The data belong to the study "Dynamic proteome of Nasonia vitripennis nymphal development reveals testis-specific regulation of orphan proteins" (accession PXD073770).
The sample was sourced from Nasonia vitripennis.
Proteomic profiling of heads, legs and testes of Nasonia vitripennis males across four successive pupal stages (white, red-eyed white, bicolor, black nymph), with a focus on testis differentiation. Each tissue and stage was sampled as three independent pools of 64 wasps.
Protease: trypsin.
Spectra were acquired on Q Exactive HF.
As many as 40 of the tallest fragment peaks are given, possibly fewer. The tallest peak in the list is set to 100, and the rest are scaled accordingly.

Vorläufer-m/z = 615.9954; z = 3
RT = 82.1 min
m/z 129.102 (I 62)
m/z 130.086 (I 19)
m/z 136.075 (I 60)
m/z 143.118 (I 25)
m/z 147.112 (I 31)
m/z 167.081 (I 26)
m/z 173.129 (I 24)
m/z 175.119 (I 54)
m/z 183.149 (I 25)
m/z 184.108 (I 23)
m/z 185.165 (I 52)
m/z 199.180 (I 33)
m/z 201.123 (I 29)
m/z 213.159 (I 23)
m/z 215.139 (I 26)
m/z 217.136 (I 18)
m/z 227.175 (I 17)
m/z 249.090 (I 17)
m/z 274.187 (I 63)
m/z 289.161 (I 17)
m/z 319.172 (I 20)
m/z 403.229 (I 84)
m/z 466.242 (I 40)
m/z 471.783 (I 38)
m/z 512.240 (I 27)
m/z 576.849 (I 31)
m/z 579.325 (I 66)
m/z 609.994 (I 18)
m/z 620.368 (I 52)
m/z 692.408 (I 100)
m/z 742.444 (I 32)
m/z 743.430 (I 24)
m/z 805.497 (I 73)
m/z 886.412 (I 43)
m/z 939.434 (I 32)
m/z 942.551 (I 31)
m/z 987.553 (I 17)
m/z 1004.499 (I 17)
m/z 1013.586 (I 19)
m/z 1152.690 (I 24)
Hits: {"QMTM(+15.99)VSPLHLLLFGSR": "75%", "QM(+15.99)TMVSPLHLLLFGSR": "20%"}
Measured neutral mass: 1844.964 Da
Ions assigned, assuming the first: 175.119 y1 | 199.180 LL-CO internal | 227.175 LL internal | 249.090 TM(+15.99) internal | 319.172 y3 | 466.242 y4 | 471.783 y8^2+ | 512.240 b9-H2O^2+ | 576.849 y10^2+ | 579.325 y5 | 609.994 prec-H2O^3+ | 620.368 y11^2+ | 692.408 y6 | 805.497 y7 | 886.412 b8-H2O | 942.551 y8 | 1152.690 y10